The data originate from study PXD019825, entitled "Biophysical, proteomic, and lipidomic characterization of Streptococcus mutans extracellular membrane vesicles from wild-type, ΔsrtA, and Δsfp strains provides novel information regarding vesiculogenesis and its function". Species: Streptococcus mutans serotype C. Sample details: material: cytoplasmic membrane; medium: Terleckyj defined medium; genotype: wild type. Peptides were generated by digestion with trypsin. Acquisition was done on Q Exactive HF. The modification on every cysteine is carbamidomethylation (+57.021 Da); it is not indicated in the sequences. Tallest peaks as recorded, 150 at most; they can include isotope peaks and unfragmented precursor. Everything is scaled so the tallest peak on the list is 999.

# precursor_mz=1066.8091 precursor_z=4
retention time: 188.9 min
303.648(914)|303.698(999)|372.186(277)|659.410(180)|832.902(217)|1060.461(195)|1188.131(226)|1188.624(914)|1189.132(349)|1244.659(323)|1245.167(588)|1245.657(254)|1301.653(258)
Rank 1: SGQVVDFDPDKIYQAILGAAQTVYVLDDALRQDLAQVTK, probability 60% / other, probability 40%
What each peak is: 1245.17 -> y(23) 2+ M+1, 1244.66 -> y(23) 2+, 372.19 -> b(4), 1301.65 -> b(12), 1188.13 -> y(22) 2+, 1060.46 -> b(10), 659.41 -> y(6)